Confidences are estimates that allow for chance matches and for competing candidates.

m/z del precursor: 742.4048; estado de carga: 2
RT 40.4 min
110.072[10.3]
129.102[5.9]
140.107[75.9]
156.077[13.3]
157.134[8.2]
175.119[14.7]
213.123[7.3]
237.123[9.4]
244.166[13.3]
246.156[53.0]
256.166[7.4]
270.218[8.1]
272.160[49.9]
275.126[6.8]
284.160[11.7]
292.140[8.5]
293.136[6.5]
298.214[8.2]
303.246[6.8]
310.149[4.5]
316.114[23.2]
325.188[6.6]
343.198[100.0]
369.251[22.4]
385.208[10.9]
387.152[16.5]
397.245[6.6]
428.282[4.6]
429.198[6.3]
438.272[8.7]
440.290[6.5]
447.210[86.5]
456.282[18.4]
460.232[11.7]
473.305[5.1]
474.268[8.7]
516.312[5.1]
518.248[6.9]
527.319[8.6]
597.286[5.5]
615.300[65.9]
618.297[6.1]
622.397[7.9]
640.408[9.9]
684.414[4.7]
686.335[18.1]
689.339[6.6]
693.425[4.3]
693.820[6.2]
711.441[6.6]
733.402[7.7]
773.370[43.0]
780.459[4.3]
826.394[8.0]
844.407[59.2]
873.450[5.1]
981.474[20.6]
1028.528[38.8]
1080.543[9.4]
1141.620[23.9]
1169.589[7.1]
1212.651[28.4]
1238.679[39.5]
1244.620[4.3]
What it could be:
* SK[+56.0262]ALK[+56.0262]ASAPAPGHH (prob. 0.90)
Elemental formula: C66H106N20O19
Error: +0.5 ppm
Share of listed intensity explained: 65%
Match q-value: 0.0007
Source protein: ATP synthase F(0) complex subunit j, mitochondrial (ATP5MJ, P56378)
Position in protein: 45-58
Observed mass: 1482.795 Da
Residues the ladder does not order: S1-K2, P11-G12
Fragment annotation: 110.072 H immonium | 156.077 y1 | 244.166 a2 | 256.166 internal K[+56.0262]A | 270.218 internal LK[+56.0262]-CO | 272.160 b2 | 275.126 y2-H2O | 292.140 internal PGH | 293.136 y2 | 298.214 internal LK[+56.0262] | 325.188 b3-H2O | 343.198 b3 | 369.251 internal K[+56.0262]AL | 429.198 y4-H2O | 438.272 b4-H2O | 440.290 internal ALK[+56.0262]A | 447.210 y4 | 456.282 b4 | 460.232 internal PAPGH | 518.248 y5 | 615.300 y6 | 622.397 b5-H2O | 640.408 b5 | 686.335 y7 | 693.425 b6-H2O | 711.441 b6 | 733.402 p-H2O++ | 773.370 y8 | 780.459 b7-H2O | 826.394 y9-H2O | 844.407 y9 | 1028.528 y10 | 1141.620 y11 | 1212.651 y12

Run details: Taxon: Homo sapiens. Sample conditions: strain: U2OS; material: cells (histone gel bands from total extract). Digestion of the proteins employed trypsin. Instrument: Q Exactive HF; fragmentation: HCD.